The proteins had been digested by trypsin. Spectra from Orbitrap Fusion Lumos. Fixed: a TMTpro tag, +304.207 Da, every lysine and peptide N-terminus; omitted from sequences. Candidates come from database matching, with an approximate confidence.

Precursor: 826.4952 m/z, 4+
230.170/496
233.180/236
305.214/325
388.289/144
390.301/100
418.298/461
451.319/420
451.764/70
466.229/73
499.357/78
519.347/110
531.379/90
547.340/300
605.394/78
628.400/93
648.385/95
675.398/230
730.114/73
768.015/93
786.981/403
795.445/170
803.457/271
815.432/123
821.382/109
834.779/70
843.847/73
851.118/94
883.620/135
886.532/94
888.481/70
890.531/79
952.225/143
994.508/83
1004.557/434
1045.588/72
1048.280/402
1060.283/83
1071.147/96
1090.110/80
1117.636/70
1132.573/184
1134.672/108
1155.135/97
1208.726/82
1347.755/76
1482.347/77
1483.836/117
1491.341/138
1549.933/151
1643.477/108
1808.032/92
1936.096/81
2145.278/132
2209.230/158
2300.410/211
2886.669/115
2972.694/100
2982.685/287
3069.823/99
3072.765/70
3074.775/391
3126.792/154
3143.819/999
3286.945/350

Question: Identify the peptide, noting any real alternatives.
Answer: LTEQLDLKEEQIEELKK, 99%

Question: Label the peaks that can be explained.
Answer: tag ion (305.214) | a1 (390.301) | b1 (418.298) | y1 (451.319) | b2 (519.347) | b3 (648.385) | y2 (883.620) | b6 (1004.557) | b7 (1117.636) | b8 (1549.933) | b10 (1808.032) | b11 (1936.096)

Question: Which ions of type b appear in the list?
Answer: b1, b2, b3, b6, b7, b8, b10 and b11.

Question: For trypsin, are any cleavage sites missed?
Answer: 2 in total, after K8 and K16.

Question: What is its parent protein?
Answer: Thyroid hormone receptor interactor 11 (Trip11, B2RY51), residues 1733 to 1749.

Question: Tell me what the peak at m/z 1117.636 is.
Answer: You are looking at b7 at m/z 1117.636, which corresponds to the first 7 residues (LTEQLDL), charge 1+.